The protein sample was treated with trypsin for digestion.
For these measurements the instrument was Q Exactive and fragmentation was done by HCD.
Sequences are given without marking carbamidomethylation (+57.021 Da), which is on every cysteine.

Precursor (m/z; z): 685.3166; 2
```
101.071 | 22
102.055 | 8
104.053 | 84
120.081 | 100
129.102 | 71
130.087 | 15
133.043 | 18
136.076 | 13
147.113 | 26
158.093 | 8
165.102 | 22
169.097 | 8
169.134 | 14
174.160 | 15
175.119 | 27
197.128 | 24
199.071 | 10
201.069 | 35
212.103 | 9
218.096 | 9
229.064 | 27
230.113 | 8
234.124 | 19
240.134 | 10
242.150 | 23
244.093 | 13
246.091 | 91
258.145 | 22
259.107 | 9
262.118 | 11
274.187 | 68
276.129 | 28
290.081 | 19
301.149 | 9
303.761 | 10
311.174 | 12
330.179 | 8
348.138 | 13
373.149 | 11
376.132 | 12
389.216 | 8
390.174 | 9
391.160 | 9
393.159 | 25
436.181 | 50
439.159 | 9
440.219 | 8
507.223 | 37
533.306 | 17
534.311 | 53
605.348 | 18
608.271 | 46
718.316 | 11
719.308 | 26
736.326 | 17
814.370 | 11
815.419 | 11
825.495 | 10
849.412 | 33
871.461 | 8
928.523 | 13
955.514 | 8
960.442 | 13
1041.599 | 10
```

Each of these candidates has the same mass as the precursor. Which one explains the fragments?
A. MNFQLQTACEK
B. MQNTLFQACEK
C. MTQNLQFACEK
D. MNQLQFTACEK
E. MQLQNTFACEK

Choice A (MNFQLQTACEK).

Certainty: 99%
Fragment assignments:
120.081,imm F
246.091,b2
104.053,imm M
129.102,y1-H2O
436.181,y3
608.271,y5
507.223,y4
849.412,y7
229.064,b2-NH3
719.308,y6-NH3
147.113,y1
393.159,b3
242.150,int. QL
101.071,imm Q
258.145,y2-H2O
234.124,int. NF-CO
290.081,int. CE
133.043,imm C(cam)
736.326,y6
130.087,y1-NH3
960.442,y8-NH3
376.132,b3-NH3
718.316,y6-H2O
262.118,int. NF
218.096,a2
301.149,int. QTA
212.103,int. QT-H2O
390.174,int. NFQ
389.216,int. FQL
230.113,int. QT
102.055,imm E